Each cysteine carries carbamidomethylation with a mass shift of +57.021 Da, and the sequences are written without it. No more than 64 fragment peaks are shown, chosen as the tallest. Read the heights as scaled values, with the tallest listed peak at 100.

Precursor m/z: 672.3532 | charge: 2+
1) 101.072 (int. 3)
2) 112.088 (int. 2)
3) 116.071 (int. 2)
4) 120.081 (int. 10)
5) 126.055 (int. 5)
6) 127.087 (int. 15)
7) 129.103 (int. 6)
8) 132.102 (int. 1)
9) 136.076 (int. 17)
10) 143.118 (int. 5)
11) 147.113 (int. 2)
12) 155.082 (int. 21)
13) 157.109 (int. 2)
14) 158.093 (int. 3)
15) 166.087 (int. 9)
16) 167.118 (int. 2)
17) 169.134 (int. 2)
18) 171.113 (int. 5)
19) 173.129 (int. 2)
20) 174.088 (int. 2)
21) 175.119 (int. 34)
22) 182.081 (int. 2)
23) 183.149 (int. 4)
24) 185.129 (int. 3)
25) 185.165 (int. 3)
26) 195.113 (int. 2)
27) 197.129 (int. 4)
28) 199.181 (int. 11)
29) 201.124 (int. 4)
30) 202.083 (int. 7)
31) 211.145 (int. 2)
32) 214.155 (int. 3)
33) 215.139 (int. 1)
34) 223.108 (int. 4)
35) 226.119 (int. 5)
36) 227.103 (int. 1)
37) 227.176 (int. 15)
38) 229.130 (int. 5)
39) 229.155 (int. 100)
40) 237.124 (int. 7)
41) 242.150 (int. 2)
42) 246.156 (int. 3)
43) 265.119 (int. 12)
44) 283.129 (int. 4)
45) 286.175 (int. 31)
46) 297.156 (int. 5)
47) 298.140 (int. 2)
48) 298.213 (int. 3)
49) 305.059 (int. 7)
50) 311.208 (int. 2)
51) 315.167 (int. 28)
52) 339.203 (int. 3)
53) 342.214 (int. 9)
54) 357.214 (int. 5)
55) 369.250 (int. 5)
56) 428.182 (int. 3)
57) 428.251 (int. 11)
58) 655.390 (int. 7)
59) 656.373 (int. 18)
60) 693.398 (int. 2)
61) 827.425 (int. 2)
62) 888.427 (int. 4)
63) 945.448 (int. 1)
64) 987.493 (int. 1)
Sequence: NSLKDCVAVAGPL (99%)
Modified residues: only the fixed ones; Chemical formula: C57H98N16O19S; Theoretical neutral mass: 1342.6915 Da; Intensity explained: 39%; Species: Mus musculus; Observed mass: 1342.692 Da; Specificity: one end was not made by the enzyme; Order not shown by the fragments: N1-S2, K4-A8
Annotation:
mz,ion
132.102,y1
229.155,y2
286.175,y3
357.214,y4
202.083,b2
315.167,b3
888.427,b8
987.493,b9
211.145,y2-18
339.203,y4-18
297.156,b3-18
298.140,b3-17
174.088,a2
226.119,int(AGP)
242.150,int(AVA)

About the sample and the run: The sample was taken from Mus musculus. Protease for the digest: trypsin. MS instrument: Q Exactive HF. Fragment m/z values are singly charged equivalents where a charge could be assigned, and as recorded otherwise.